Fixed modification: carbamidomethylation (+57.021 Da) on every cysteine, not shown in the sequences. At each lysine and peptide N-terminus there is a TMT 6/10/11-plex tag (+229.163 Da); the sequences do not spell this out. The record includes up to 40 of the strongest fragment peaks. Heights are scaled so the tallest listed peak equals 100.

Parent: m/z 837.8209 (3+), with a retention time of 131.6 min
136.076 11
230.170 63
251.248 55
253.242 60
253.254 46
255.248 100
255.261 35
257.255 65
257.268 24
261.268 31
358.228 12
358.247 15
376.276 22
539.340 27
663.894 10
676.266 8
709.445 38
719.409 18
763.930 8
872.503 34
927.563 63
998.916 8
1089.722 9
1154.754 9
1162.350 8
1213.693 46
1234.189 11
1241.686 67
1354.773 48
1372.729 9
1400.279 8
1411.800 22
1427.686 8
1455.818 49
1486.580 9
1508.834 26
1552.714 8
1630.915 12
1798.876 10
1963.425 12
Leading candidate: QKPDQGELTALYGLYK
Chance of being right: 99%
PTMs: only the fixed ones; Elemental formula: C107[13C]12H190N23[15N]3O32; Calculated mass: 2510.4353 Da; Precursor error: +2.2 ppm; Bond coverage: 11 of 15; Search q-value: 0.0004; Taxon: Cyprinodon variegatus; Neutral mass: 2510.441 Da
Ions assigned:
136.076 → imm(Y)
230.170 → tag ion
358.228 → b1
358.247 → b2++
376.276 → y1
539.340 → y2
709.445 → y4
719.409 → b9-H2O++
763.930 → b10++
872.503 → y5
927.563 → b4
1213.693 → a7
1241.686 → b7
1354.773 → b8
1455.818 → b9
1508.834 → b10-H2O

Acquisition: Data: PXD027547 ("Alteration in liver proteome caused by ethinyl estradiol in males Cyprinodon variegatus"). Species sampled: Cyprinodon variegatus. Protease used: trypsin. Instrument for these spectra: LTQ Orbitrap Elite.